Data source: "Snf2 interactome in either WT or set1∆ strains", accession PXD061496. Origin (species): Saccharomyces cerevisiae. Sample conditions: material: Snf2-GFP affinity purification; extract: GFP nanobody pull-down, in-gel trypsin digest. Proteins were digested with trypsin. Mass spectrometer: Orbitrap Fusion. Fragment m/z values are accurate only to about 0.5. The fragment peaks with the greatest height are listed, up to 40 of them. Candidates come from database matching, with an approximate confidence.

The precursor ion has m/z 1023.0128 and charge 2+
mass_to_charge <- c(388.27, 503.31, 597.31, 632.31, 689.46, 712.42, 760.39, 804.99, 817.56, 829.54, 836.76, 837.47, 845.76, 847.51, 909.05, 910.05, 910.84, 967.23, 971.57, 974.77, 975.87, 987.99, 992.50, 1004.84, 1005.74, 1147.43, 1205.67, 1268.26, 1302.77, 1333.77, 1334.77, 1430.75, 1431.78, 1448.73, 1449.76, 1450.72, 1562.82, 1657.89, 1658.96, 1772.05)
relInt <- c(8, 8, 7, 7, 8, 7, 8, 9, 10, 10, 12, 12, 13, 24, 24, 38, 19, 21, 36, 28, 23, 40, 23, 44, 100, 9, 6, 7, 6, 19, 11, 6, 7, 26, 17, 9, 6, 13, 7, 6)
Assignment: ILEQIDE[Carbamidomethyl]NWSKEDLQK [0.75]
Measured neutral mass: 2044.011 Da
Assigned peaks:
388.27	y(3)
503.31	y(4)
632.31	y(5)
760.39	y(6)
847.51	y(7)
1147.43	y(9)
1333.77	y(10)
1448.73	y(11)
845.76	y(13) 2+
910.05	y(14) 2+
597.31	b(5)
712.42	b(6)
1657.89	b(13)
1430.75	y(11)-H2O
1431.78	y(11)-NH3
829.54	y(7)-H2O or b(13) 2+
1334.77	y(10) isotope
1449.76	y(11) isotope
1658.96	b(13) isotope